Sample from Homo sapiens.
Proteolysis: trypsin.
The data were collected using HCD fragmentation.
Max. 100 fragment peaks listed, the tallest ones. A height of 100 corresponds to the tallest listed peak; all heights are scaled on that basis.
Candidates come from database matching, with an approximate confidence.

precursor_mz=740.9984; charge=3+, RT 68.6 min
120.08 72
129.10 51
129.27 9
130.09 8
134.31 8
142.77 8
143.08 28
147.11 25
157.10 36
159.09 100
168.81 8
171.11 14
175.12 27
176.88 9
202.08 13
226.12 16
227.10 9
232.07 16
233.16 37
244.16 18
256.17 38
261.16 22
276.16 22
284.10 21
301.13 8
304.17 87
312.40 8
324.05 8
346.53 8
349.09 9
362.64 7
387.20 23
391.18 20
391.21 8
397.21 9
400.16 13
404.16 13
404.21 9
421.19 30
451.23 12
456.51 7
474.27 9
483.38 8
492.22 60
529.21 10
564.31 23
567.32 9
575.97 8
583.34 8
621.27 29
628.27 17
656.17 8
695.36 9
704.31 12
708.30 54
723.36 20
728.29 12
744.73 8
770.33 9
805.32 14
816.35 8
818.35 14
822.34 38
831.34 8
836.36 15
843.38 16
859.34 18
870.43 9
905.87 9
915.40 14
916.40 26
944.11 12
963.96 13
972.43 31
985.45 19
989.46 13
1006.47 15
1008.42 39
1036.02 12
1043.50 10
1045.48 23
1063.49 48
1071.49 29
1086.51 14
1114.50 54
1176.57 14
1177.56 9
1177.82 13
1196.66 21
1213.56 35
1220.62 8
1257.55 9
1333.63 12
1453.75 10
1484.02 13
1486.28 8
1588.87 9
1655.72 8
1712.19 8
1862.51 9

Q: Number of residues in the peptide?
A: A total of 18 residues.

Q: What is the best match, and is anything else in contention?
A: [Carbamyl]-VLMAQHFDEVWNSEAC[Carbamidomethyl]NK
Assignment confidence: very strong

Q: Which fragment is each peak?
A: y1 (147.11) | y2 (261.16) | y3 (421.19) | y4 (492.22) | y5 (621.27) | y6 (708.30) | y7 (822.34) | y8 (1008.42) | y13 2+ (818.35) | b1 (143.08) | b2 (256.17) | b3 (387.20) | b6 (723.36) | b7 (870.43) | b8 (985.45) | b9 (1114.50) | b10 (1213.56) | y1-H2O (129.10) | y1-NH3 (130.09) | y3-NH3 (404.16) | y7-NH3 (805.32) | a9 (1086.51) | HFD internal (400.16) | HFDE internal (529.21) | imm F (120.08) | imm W (159.09)

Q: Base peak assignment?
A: At m/z 159.09 the ion is imm W, which denotes the immonium ion of tryptophan.